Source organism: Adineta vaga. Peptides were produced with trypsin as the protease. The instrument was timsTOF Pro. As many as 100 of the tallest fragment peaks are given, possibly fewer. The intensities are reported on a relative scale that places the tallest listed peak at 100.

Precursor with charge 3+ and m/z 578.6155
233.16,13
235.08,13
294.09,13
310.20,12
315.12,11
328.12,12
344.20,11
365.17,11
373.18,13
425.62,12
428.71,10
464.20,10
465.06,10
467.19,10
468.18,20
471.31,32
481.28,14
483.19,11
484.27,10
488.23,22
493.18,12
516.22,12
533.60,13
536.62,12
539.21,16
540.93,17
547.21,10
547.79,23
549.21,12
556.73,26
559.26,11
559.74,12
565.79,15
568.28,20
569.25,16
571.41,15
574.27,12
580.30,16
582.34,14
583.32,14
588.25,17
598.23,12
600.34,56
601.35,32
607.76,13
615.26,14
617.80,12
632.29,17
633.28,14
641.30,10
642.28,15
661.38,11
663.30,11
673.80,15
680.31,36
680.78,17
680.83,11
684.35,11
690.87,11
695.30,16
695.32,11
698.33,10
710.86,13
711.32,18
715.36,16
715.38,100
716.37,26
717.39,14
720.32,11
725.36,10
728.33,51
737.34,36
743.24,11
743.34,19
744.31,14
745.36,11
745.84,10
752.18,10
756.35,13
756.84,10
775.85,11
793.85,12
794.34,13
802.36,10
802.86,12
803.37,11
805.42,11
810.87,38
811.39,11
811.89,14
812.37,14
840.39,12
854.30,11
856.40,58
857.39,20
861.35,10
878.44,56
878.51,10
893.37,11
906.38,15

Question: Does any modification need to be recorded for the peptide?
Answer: No, there is none to report.

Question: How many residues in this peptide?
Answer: Number of residues: 14.

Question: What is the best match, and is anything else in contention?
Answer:
* IFNHSEQYDEARPK - 0.99

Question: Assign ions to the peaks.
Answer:
a2	233.16
NHSE internal	468.18
y4	471.31
y9-18^2	559.26
y9^2	568.28
y5-18	582.34
y5-17	583.32
y5	600.34
y11^2	680.31
b6-17	711.32
y6	715.38
b6	728.33
y12^2	737.34
b12^2	745.84
y13-17^2	802.36
y13-17^2+i	802.86
y13^2	810.87
b7	856.40
y7	878.44